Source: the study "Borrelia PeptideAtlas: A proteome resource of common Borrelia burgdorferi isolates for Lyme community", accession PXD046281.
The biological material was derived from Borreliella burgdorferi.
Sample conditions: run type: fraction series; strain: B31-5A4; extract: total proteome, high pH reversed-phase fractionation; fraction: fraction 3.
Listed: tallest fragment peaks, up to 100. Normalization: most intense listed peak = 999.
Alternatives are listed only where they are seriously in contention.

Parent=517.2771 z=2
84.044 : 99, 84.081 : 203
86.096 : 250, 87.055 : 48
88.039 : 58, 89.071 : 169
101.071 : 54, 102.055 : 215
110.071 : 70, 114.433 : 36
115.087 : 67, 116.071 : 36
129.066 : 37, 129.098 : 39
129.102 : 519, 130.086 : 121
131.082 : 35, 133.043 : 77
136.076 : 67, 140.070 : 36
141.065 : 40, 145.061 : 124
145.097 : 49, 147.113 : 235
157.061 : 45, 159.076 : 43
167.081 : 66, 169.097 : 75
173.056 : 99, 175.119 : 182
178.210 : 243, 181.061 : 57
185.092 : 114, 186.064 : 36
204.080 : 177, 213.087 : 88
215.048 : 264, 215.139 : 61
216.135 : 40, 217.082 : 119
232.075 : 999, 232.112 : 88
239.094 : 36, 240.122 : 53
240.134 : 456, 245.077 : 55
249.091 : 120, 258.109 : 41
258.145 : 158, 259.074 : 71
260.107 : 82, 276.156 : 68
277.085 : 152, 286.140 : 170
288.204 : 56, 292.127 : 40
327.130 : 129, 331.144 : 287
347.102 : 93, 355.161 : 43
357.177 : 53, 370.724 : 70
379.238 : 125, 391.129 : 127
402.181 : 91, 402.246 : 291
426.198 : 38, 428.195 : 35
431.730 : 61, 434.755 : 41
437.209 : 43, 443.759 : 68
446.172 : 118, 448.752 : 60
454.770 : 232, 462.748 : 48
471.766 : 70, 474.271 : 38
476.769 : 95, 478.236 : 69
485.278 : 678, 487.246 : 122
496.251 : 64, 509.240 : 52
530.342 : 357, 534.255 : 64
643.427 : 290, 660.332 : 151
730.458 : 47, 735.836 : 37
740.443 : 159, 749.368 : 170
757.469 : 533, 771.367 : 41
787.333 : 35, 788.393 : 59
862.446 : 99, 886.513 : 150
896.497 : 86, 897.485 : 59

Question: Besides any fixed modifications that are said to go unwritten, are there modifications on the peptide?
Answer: Yep: oxidation on M1.

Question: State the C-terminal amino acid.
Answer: Arginine (R).

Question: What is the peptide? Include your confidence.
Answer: M(ox)ENLKNLR (very high)

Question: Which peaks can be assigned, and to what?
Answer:
ion	m/z
E-H2O immonium	84.044
K-NH3 immonium	84.081
L/I immonium	86.096
N immonium	87.055
E immonium	102.055
y1	175.119
b2-CH4SO	213.087
a2	249.091
b2-H2O	259.074
b2	277.085
y2	288.204
b3-CH4SO	327.130
int. ENL	357.177
y6-NH3++	370.724
y6++	379.238
b3	391.129
y3	402.246
y7-H2O++	434.755
y7++	443.759
prec-CH4SO++	485.278
y4	530.342
y5	643.427
y6-NH3	740.443
y6	757.469
y7	886.513

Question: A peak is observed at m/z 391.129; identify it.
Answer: For m/z 391.129, the assignment is b3: the first 3 residues (MEN), charge 1+.

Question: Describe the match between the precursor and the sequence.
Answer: theoretical_mz=517.2766; error=+1.0 ppm.

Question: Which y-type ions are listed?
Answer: y1, y2, y3, y4, y5, y6 and y7.

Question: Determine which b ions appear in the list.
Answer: b2 and b3.